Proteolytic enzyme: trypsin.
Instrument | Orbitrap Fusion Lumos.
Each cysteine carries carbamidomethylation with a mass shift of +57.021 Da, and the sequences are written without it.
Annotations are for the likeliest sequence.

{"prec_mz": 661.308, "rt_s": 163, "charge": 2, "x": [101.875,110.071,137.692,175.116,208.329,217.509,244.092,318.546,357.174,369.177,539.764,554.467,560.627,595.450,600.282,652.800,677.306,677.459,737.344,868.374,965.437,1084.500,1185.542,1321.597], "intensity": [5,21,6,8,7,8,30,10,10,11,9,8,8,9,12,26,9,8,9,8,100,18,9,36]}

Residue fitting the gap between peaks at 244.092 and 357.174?
For a gap of 113.082, the match is leucine or isoleucine (L/I), with residue mass 113.084.

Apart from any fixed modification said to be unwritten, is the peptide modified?
No, none to report.

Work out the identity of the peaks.
| m/z | ion |
|---|---|
| 175.116 | y1 |
| 600.282 | y5 |
| 737.344 | y6 |
| 369.177 | y6(2+) |
| 868.374 | y7 |
| 965.437 | y8 |
| 539.764 | y9(2+) |
| 244.092 | b2 |
| 357.174 | b3 |
| 652.800 | precursor-NH3(2+) |
| 1321.597 | precursor |
| 110.071 | H immonium |

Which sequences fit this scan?
NELPMHHNSSR
Conf.: 99%
Other candidates: none

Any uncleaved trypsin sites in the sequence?
No missed cleavages.

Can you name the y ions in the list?
y1, y5, y6, y7, y8 and y9.